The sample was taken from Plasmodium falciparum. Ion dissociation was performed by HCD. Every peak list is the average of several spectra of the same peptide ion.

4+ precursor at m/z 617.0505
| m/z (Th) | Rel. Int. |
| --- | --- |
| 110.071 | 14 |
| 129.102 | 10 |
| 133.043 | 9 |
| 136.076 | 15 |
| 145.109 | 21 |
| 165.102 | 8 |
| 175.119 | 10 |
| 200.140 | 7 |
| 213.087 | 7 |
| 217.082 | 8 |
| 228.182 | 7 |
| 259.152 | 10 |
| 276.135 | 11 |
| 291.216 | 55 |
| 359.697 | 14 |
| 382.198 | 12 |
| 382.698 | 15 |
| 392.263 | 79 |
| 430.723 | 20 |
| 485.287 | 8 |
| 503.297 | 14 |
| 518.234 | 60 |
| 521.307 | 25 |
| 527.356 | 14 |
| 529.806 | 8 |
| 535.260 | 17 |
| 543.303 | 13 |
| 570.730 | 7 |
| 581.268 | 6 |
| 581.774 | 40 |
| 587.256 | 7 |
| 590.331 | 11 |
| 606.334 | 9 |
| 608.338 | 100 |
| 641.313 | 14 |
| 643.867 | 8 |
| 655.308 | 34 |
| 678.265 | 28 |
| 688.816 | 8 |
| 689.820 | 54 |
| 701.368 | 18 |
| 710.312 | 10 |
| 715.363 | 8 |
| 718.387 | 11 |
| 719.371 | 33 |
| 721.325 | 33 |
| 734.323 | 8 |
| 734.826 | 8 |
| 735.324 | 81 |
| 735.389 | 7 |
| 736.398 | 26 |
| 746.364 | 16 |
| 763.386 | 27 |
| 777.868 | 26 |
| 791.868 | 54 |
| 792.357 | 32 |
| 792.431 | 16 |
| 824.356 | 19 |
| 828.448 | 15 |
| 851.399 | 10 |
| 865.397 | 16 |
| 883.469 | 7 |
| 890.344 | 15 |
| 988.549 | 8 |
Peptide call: [iTRAQ4plex]-NGSDC[Carbamidomethyl]PDK[iTRAQ4plex]FC[Carbamidomethyl]LFQSETK[iTRAQ4plex]
Probability correct: 0.99
Share of listed intensity explained: 61%
Cleavages seen: 13 of 16
Order not shown by the fragments: G2-D4, P6-D7
Assignments:
133.043 imm C(cam)
145.109 intact tag
213.087 int. PD
217.082 int. SE
259.152 b1
276.135 int. FQ
291.216 y1
359.697 y5-H2O^2
392.263 y2
485.287 int. PDK[iTRAQ4plex]
503.297 y3-H2O
518.234 b4
521.307 y3
581.774 b8^2
590.331 y4-H2O
608.338 y4
655.308 b9^2
678.265 b5
718.387 y5-H2O
719.371 y5-NH3
735.324 b10^2
736.398 y5
791.868 b11^2
792.357 b11^2 iso1
865.397 b12^2
883.469 y6
890.344 b7